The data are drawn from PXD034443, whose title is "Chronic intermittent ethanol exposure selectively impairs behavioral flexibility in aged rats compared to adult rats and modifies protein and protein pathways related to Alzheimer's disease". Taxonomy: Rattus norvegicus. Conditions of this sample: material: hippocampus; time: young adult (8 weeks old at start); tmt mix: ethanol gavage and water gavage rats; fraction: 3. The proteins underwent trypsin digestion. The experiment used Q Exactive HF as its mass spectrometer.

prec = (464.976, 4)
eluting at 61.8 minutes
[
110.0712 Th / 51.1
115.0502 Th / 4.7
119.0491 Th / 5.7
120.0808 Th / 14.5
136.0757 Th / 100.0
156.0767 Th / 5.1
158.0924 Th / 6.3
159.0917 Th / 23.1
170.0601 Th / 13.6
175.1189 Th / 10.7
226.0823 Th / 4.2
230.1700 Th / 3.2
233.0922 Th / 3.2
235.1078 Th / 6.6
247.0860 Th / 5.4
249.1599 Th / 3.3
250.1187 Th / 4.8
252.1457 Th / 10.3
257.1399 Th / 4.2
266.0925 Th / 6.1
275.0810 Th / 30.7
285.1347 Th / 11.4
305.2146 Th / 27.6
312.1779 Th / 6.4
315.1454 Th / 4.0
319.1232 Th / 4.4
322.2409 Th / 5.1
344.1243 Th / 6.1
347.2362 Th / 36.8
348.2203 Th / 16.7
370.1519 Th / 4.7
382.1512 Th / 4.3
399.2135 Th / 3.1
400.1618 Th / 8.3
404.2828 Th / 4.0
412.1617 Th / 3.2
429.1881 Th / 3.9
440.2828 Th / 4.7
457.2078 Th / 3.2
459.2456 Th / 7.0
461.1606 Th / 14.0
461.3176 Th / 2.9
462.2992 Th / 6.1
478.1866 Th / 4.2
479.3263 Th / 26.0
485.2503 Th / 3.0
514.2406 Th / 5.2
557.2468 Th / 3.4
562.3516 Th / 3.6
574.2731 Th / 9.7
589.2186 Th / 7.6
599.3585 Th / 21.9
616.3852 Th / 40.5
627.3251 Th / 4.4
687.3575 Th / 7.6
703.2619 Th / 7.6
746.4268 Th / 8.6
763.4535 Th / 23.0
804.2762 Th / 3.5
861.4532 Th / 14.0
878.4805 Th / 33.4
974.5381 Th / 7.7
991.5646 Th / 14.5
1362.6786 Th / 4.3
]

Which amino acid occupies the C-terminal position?
It is arginine (R).

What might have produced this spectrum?
(+304.21)-NC(+57.02)WQNYLDFHR
Confidence in the match: 0.99

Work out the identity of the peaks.
imm H = 110.0712; imm F = 120.0808; imm Y = 136.0757; y1-NH3 = 158.0924; imm W = 159.0917; y1 = 175.1189; whole tag = 305.2146; y2 = 312.1779; int. DFH = 400.1618; int. WQN = 429.1881; y3 = 459.2456; y4-NH3 = 557.2468; y4 = 574.2731; int. C(+57.02)WQN = 589.2186; y5 = 687.3575

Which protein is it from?
Cytochrome c oxidase subunit 6B1 (Cox6b1, A6JA04), residues 29 to 39.

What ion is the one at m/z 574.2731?
m/z 574.2731 is identified as y4, representing the last 4 residues (DFHR), charge 1+.

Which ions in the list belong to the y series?
y1, y2, y3, y4 and y5.